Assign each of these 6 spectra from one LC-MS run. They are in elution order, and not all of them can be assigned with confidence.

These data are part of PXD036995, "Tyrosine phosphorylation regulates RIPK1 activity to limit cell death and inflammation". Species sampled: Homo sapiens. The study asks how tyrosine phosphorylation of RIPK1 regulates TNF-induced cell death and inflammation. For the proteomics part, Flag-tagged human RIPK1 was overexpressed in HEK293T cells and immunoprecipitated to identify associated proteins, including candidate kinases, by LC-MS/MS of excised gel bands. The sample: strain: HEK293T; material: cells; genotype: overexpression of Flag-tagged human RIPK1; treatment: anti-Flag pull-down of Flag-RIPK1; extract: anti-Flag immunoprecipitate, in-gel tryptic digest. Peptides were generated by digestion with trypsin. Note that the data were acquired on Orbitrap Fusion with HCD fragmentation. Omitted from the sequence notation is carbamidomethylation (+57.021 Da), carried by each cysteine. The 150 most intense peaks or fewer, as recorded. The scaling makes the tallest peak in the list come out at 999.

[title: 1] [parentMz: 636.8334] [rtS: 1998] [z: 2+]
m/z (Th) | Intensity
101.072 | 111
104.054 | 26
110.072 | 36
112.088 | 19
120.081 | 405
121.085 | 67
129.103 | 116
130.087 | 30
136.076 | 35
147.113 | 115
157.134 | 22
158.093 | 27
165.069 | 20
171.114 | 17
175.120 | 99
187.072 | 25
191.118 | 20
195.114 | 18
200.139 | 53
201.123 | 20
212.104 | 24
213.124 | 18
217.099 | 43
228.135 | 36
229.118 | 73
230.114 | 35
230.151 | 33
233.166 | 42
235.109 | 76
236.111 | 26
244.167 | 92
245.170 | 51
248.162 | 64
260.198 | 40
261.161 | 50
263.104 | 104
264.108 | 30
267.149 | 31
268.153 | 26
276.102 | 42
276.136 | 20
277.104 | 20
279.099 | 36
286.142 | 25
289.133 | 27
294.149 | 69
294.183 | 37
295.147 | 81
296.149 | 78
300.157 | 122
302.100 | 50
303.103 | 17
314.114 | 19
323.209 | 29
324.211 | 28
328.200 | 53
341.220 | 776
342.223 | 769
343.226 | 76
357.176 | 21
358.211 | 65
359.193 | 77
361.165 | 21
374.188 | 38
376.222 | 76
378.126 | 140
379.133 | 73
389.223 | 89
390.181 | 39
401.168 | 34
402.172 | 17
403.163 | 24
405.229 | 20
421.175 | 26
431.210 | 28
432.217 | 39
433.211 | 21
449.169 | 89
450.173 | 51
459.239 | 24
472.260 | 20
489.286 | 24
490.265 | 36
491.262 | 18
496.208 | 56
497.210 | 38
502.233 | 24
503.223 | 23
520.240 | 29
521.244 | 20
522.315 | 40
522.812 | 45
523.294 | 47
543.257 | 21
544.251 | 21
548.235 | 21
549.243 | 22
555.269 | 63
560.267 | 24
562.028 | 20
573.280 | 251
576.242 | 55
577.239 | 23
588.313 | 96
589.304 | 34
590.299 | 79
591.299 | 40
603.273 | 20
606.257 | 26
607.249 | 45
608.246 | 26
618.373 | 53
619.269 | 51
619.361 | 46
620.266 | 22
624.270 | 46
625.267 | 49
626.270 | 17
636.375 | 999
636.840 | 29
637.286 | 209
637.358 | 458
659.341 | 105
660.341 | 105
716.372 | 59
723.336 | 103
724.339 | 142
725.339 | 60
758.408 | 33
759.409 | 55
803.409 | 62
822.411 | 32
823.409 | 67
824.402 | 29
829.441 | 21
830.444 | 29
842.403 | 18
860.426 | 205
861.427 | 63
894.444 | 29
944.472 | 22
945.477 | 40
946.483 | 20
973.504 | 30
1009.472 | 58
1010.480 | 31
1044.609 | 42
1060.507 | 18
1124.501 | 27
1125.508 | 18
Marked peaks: y1 +R = 175.120, y4 +TSQ = 491.262, y5 +P = 588.313, y7 +GA = 716.372, y8 +S = 803.409, y9 +G = 860.426, y10 +L = 973.504, b2 +ID = 229.118, b3 +A = 300.157, y1-NH3 = 158.093, a2 = 201.123, Imm-Q = 101.072, Imm-R-NH3 = 112.088, y9 isotope = 861.427
Proposed peptide: IDALGSGAPTSQR
Probability correct: 0.90
Matched intensity: 10%
Bond coverage: 8 of 12
Protein: CUE domain-containing protein 1 (CUEDC1, Q9NWM3)
Position in protein: 156-168
Neutral mass: 1271.652 Da
Looks chimeric with: FDDAVVQSDM(ox)K, 2+, precursor 635.79. Ions: y1 = 147.113, b2 = 263.104, y2 = 294.149, b4 = 449.169, y4 = 496.208, b5 = 548.235, y5 = 624.270, y6 = 723.336, y7 = 822.411

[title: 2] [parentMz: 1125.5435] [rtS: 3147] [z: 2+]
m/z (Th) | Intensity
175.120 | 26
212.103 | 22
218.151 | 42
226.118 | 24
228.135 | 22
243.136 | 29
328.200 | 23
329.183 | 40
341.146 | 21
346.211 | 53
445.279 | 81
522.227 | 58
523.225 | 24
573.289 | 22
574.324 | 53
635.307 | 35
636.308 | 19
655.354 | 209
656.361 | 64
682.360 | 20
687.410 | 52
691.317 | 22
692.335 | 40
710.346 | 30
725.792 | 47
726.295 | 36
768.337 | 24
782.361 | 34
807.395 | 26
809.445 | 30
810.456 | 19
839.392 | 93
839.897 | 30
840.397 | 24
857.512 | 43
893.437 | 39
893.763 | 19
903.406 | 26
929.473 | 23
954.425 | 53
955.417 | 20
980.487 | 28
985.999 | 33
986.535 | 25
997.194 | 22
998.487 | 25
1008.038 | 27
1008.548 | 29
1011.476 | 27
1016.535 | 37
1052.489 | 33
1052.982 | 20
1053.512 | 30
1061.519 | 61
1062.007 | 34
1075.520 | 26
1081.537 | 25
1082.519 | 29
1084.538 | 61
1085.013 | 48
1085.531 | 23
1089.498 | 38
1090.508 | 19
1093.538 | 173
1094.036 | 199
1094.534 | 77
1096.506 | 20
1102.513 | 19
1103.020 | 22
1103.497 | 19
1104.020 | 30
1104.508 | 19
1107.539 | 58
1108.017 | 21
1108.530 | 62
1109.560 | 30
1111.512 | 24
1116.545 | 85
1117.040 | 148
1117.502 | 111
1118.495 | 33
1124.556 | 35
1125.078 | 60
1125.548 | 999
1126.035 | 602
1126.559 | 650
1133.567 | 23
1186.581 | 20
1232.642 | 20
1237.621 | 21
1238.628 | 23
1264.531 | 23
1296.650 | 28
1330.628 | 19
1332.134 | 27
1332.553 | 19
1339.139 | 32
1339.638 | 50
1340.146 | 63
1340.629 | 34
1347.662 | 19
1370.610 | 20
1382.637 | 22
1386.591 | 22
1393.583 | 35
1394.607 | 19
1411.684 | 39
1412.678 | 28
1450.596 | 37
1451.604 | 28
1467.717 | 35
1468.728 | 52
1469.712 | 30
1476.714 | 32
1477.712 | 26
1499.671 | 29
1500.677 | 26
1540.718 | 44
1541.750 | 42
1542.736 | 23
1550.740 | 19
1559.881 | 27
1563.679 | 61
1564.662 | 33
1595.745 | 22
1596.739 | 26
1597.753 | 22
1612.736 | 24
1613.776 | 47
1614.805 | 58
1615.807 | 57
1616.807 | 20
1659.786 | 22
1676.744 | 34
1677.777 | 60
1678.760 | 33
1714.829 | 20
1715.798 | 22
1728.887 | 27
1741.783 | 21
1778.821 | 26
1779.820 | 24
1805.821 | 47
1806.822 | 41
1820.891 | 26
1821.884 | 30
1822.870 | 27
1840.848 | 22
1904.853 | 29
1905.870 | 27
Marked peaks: y2 +AK = 218.151, y3 +Q = 346.211, y4 +V = 445.279, y5 +E = 574.324, y6 +L = 687.410, y8 +GI = 857.512, y9 +E = 986.535, y10 +M(ox) = 1133.567, y11 +Y = 1296.650, y12 +D = 1411.684, y13 +E = 1540.718, y14 +H = 1677.777, y15 +T = 1778.821, y18++ +TEL = 1061.519, b6 = 573.289, b7 +H = 710.346, b8 +E = 839.392, b9 +D = 954.425, b10 +Y = 1117.502, b11 +M(ox) = 1264.531, b12 +E = 1393.583, b13 +G = 1450.596, b13++ = 725.792, b14 +I = 1563.679, b15 +L = 1676.744, b16 +E = 1805.821, b16++ = 903.406, b17 +V = 1904.853, b19++ +QA = 1052.489, y3-H2O = 328.200, y3-NH3 = 329.183, y14-H2O = 1659.786, y15-CH4SO = 1714.829, b3-H2O = 212.103, b4-H2O = 341.146, b7-H2O = 692.335, b13-CH4SO = 1386.591, b14-CH4SO = 1499.671, a7 = 682.360, prec-CH4SO++ = 1093.538, prec-H2O++ = 1116.545, prec-NH3++ = 1117.040, b13++ isotope = 726.295, b8 isotope = 840.397, b19++ isotope = 1052.982, prec-CH4SO++ isotope = 1094.036, prec-CH4SO++ 2nd isotope = 1094.534, y12 isotope = 1412.678, b13 isotope = 1451.604, b14-CH4SO isotope = 1500.677, y15 isotope = 1779.820, b16 isotope = 1806.822, b17 isotope = 1905.870
Proposed peptide: GATELTHEDYM(ox)EGILEVQAK
Probability correct: 0.99
Matched intensity: 32%
Bond coverage: 16 of 19
Protein: 26S proteasome regulatory subunit 6A (PSMC3, P17980)
Position in protein: 411-430
Neutral mass: 2249.072 Da

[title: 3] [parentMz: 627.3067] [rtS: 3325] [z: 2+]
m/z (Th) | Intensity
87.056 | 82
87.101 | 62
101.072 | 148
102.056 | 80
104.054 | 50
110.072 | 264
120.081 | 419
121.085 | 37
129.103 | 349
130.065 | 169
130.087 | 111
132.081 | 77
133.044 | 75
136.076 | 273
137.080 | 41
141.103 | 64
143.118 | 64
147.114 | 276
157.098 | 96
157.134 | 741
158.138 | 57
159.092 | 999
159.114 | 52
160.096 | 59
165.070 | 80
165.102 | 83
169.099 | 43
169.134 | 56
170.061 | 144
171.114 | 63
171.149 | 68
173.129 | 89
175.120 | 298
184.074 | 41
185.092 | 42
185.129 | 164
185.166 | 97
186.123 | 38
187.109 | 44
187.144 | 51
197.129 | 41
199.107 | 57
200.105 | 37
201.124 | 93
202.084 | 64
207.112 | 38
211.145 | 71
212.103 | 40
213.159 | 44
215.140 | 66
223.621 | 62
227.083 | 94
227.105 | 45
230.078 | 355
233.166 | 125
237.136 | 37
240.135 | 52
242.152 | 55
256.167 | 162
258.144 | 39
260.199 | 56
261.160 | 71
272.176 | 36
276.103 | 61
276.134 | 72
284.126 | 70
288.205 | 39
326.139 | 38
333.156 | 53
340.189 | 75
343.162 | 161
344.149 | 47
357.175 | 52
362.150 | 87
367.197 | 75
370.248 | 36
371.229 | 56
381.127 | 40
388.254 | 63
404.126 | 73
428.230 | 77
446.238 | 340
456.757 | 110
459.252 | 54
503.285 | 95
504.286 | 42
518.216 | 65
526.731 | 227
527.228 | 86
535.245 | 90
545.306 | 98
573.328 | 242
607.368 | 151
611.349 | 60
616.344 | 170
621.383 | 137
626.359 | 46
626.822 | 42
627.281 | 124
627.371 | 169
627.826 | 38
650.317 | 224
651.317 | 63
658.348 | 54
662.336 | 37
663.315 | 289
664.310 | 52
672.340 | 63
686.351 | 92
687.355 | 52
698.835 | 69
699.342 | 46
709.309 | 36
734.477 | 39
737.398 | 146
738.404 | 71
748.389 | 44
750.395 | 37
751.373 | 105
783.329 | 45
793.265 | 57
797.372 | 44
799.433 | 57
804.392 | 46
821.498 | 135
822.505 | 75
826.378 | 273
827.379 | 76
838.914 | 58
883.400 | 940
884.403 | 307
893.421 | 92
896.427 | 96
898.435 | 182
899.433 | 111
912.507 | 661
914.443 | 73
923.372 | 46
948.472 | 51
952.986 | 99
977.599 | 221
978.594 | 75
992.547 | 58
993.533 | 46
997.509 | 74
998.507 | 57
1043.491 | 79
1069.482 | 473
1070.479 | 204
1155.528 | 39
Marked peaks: y1 +K = 147.114, y2 +L = 260.199, y3 +Q = 388.254, y4 +D = 503.285, y5 +C = 663.315, y6 +Y = 826.378, y7 +G = 883.400, y8 +W = 1069.482, y8++ = 535.245, b2 +AI = 185.129, b4 +WG = 428.230, y1-H2O = 129.103, y1-NH3 = 130.087, y3-H2O = 370.248, y3-NH3 = 371.229, y8-NH3++ = 526.731, a2 = 157.134, int(GYC) = 381.127, int(CDQ) = 404.126, Imm-Q = 101.072, Imm-C(cam) = 133.044, Imm-Y = 136.076, Imm-W = 159.092, Imm-Y isotope = 137.080, a2 isotope = 158.138, Imm-W isotope = 160.096, y4 isotope = 504.286, y8-NH3++ isotope = 527.228, y6 isotope = 827.379, y7 isotope = 884.403, y8 isotope = 1070.479
Proposed peptide: AIWGYCDQLK
Probability correct: 0.99
Matched intensity: 38%
Bond coverage: 8 of 9
Protein: Importin-9 (IPO9, Q96P70)
Position in protein: 540-549
Neutral mass: 1252.599 Da
Looks chimeric with: FQGVSLPVHLR, 2+, precursor 626.87. Ions: y1 = 175.120, b2 = 276.134, y2 = 288.205, b3 = 333.156, y5 = 621.383, y7 = 821.498, y9 = 977.599

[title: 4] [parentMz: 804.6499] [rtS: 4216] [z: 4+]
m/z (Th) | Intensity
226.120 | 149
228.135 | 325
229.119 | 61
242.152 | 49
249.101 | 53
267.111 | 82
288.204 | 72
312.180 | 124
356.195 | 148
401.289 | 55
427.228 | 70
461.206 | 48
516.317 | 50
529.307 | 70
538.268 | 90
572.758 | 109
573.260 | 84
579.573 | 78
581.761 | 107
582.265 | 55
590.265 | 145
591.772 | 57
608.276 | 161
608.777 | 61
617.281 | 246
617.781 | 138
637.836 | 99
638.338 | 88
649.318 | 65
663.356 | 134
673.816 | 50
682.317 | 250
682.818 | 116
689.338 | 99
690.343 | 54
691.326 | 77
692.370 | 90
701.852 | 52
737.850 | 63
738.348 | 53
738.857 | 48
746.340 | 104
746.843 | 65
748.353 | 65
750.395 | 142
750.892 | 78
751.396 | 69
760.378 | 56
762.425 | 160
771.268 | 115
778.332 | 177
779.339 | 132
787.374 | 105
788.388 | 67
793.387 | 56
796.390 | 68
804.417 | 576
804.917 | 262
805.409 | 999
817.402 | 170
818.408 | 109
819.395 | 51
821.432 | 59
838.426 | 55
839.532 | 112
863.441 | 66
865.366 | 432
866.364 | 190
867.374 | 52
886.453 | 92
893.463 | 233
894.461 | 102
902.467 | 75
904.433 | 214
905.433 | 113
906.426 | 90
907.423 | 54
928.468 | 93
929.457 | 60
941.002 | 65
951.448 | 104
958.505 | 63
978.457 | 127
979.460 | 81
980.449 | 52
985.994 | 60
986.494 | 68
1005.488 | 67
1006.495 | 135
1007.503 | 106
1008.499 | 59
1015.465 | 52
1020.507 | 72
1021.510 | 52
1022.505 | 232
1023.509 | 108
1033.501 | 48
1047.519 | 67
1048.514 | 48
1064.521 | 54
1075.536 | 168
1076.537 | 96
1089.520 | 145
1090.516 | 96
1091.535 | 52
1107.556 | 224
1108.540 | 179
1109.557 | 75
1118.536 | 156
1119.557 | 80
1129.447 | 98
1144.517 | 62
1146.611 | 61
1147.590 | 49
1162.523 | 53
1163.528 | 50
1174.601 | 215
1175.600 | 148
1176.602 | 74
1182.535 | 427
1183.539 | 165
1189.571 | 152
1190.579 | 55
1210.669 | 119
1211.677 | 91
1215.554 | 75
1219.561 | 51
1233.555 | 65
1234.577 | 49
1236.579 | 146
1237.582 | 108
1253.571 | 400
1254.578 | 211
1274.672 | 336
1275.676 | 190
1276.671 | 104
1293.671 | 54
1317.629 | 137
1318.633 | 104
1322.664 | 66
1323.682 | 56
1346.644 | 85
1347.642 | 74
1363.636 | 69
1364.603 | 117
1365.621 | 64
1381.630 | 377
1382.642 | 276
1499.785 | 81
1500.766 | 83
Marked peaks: y7 = 951.448, y8 +I = 1064.521, y10 +PL = 1274.672, y10++ = 637.836, y12 +PQ = 1499.785, y12++ = 750.395, b2 +EH = 267.111, b7 = 748.353, b11 = 1162.523, b11++ = 581.761, b12 +A = 1233.555, b12++ = 617.281, b13 +L = 1346.644, b13++ = 673.816, b14++ +Q = 737.850, y5-H2O = 649.318, y8-NH3 = 1047.519, y10-CH4SO = 1210.669, y23-H2O++ = 1322.664, b2-H2O = 249.101, b11-H2O = 1144.517, b11-H2O++ = 572.758, b12-H2O = 1215.554, b12-H2O++ = 608.276, b11-H2O++ isotope = 573.260, b11++ isotope = 582.265, b12-H2O++ isotope = 608.777, b12++ isotope = 617.781, y10++ isotope = 638.338, b14++ isotope = 738.348, y12++ isotope = 750.892, y12++ 2nd isotope = 751.396, y8-NH3 isotope = 1048.514, b11 isotope = 1163.528, y10-CH4SO isotope = 1211.677, y10 isotope = 1275.676, y10 2nd isotope = 1276.671, b13 isotope = 1347.642
Proposed peptide: EHSSLGHADLDALQQNPQPLIFHM(ox)EMLK
Probability correct: 0.55
Other possibilities: EHSSLGHADLDALQQNPQPLIFHMEM(ox)LK (confidence 0.35)
Too few site-determining ions to place the modification firmly.
Protein: AH receptor-interacting protein (AIP, O00170)
Position in protein: 129-156
Neutral mass: 3214.570 Da

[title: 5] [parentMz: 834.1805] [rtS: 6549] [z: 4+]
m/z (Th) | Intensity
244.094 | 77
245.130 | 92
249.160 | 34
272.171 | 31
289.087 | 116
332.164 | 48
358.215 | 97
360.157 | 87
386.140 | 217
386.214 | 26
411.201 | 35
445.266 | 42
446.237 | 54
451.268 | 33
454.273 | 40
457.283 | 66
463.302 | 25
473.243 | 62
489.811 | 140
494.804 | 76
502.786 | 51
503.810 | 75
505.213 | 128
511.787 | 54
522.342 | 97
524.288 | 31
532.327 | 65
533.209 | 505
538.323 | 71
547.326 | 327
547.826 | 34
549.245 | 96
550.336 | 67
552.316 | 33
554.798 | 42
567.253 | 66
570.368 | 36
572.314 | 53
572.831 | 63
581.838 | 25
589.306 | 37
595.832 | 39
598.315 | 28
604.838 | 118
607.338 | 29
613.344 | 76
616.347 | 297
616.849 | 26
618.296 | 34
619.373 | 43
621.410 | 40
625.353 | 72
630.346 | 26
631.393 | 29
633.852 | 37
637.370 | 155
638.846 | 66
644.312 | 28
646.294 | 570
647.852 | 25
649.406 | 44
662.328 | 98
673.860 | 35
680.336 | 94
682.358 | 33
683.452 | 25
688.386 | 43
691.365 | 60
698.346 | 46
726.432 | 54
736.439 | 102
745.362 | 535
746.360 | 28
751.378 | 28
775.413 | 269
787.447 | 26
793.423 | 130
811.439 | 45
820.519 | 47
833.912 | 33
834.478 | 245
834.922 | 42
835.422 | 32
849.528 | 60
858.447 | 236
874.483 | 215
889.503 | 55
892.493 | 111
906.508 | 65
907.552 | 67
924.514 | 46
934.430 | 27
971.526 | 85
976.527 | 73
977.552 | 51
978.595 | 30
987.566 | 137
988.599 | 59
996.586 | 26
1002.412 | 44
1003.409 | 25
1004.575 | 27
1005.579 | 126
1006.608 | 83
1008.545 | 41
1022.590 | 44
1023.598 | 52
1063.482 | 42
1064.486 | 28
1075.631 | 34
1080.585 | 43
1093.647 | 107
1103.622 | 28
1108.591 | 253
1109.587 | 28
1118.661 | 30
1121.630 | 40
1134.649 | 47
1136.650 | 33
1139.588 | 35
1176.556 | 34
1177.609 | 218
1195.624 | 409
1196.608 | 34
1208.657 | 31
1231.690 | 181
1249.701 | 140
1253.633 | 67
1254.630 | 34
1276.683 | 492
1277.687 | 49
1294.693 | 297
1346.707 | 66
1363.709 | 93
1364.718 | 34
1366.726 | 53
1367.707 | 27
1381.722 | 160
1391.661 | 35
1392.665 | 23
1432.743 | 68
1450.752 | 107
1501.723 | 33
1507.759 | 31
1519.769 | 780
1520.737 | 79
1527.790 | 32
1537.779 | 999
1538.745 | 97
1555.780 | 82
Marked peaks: y2 +PR = 272.171, y3 +N = 386.214, y5 +NL = 613.344, y6 +I = 726.432, y7 +Y = 889.503, y8 +S = 976.527, y9 +Y = 1139.588, y10 +N = 1253.633, y11 +I = 1366.726, b9 = 1002.412, y17-H2O++ = 1008.545, b9 isotope = 1003.409, y10 isotope = 1254.630
Proposed peptide: IAMESPDEEIANEAIQLIINYSYINLNPR
Probability correct: 0.90
Matched intensity: 4%
Bond coverage: 10 of 28
Protein: Ubiquitin carboxyl-terminal hydrolase 24 (USP24, Q9UPU5)
Position in protein: 829-857
Neutral mass: 3332.693 Da

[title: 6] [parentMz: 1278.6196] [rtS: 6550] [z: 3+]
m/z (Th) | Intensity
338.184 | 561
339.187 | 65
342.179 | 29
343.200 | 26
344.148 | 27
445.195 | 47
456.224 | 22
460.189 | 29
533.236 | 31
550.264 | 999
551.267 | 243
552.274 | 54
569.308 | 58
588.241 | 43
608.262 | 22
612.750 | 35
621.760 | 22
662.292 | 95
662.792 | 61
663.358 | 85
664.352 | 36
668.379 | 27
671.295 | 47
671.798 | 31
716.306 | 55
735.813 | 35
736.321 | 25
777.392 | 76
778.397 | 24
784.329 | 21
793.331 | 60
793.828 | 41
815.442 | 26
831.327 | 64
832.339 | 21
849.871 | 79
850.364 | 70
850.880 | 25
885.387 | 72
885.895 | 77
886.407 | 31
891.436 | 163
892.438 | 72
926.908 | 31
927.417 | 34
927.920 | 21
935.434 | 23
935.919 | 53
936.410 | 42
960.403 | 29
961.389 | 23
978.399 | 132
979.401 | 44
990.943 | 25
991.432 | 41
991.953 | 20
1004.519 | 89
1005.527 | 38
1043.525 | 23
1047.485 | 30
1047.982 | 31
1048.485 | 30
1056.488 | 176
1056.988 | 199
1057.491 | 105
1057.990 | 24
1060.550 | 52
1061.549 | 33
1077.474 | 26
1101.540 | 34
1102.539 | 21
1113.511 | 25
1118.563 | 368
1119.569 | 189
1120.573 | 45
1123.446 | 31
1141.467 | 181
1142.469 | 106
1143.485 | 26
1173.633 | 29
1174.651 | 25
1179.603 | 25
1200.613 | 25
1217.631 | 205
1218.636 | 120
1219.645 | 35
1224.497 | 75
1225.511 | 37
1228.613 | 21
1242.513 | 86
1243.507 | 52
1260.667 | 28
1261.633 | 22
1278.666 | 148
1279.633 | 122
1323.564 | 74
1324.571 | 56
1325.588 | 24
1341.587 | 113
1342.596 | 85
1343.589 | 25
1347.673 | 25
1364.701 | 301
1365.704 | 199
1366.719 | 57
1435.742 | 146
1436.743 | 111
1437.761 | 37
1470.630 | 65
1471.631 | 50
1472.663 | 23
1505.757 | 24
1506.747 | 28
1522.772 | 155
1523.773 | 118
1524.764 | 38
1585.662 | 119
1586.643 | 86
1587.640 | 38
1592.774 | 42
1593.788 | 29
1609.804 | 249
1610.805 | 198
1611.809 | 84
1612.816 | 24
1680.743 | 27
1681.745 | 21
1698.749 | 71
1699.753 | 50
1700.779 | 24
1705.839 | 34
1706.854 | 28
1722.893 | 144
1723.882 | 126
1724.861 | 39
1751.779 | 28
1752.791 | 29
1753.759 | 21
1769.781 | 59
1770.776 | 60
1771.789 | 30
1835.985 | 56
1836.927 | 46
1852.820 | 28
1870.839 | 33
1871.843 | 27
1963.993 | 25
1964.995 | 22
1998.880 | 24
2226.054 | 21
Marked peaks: y2 +YR = 338.184, y4 +PD = 550.264, y5 +I = 663.358, y6 +N = 777.392, y7 +N = 891.436, y8 +L = 1004.519, y9 +N = 1118.563, y10 +V = 1217.631, y11 +F = 1364.701, y12 +A = 1435.742, y13 +S = 1522.772, y14 +S = 1609.804, y15 +L = 1722.893, y16 +L = 1835.985, b5 = 460.189, b6 +Q = 588.241, b7 +Q = 716.306, b8 +D = 831.327, b9 +F = 978.399, b10 +Y = 1141.467, b11 +T = 1242.513, b12 +V = 1341.587, b13 +E = 1470.630, b14 +D = 1585.662, b15 +L = 1698.749, b16 +A = 1769.781, b17 +T = 1870.839, b18 +Q = 1998.880, y4-NH3 = 533.236, y9-NH3 = 1101.540, y10-NH3 = 1200.613, y11-NH3 = 1347.673, y13-NH3 = 1505.757, y14-NH3 = 1592.774, b9-H2O = 960.403, b9-NH3 = 961.389, b10-CH4SO = 1077.474, b10-H2O = 1123.446, b11-H2O = 1224.497, b12-H2O = 1323.564, b15-H2O = 1680.743, b16-H2O = 1751.779, b17-H2O = 1852.820, int(NLN) = 342.179, int(TQL) = 343.200, int(VED) = 344.148, int(TVED) = 445.195, int(NLNN) = 456.224, y2 isotope = 339.187, y4 isotope = 551.267, y4 2nd isotope = 552.274, y6 isotope = 778.397, y7 isotope = 892.438, b9 isotope = 979.401, y8 isotope = 1005.527, y9-NH3 isotope = 1102.539, y9 isotope = 1119.569, y9 2nd isotope = 1120.573, b10 isotope = 1142.469, y10 isotope = 1218.636, y10 2nd isotope = 1219.645, b11-H2O isotope = 1225.511, b11 isotope = 1243.507, b12-H2O isotope = 1324.571, b12 isotope = 1342.596, b12 2nd isotope = 1343.589, y11 isotope = 1365.704, y11 2nd isotope = 1366.719, y12 isotope = 1436.743, b13 isotope = 1471.631, y13 isotope = 1523.773, y13 2nd isotope = 1524.764, y14-NH3 isotope = 1593.788, y14 isotope = 1610.805, y14 2nd isotope = 1611.809, y14 3rd isotope = 1612.816, b15-H2O isotope = 1681.745, b15 isotope = 1699.753, y15 isotope = 1723.882, b16-H2O isotope = 1752.791, b16 isotope = 1770.776, b16 2nd isotope = 1771.789, b17 isotope = 1871.843
Proposed peptide: AGPSM(ox)QQDFYTVEDLATQLLSSAFVNLNNIPDYR
Probability correct: 0.99
Matched intensity: 73%
Bond coverage: 27 of 33
Protein: Exportin-5 (XPO5, Q9HAV4)
Position in protein: 854-887
Neutral mass: 3832.837 Da